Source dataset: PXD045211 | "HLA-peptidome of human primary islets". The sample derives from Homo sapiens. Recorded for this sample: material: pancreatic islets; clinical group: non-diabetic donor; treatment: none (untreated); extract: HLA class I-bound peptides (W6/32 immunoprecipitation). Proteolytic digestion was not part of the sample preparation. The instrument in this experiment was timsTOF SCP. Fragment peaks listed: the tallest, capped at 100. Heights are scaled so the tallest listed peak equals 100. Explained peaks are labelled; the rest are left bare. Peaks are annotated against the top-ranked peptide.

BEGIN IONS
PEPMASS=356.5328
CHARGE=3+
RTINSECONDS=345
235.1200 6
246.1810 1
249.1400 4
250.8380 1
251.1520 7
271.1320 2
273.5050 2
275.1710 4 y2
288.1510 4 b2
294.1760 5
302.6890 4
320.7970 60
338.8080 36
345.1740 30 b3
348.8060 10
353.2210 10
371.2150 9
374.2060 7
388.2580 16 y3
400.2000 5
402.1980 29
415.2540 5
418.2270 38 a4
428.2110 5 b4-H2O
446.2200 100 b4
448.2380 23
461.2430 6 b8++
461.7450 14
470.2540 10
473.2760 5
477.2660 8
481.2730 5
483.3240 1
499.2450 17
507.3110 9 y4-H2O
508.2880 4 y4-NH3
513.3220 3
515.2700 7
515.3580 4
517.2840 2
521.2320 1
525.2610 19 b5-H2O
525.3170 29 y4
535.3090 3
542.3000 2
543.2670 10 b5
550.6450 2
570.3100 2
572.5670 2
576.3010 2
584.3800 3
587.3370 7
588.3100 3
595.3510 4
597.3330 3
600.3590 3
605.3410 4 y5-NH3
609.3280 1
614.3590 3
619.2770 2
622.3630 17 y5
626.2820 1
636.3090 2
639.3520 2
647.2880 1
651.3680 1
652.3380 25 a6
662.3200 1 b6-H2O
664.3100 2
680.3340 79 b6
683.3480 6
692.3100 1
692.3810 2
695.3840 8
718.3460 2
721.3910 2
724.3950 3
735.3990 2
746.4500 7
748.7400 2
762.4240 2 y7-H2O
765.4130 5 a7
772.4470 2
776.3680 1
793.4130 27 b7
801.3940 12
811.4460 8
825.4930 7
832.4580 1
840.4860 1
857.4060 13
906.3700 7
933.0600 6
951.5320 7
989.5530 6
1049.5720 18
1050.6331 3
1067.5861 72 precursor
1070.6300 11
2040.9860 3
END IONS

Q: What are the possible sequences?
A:
  RMGTPHLQK, 99%

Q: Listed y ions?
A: y2, y3, y4 and y5.

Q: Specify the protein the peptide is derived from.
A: Dynamin-2 (DNM2, P50570), residues 271 to 279; it is shared, with other genes numbering 1.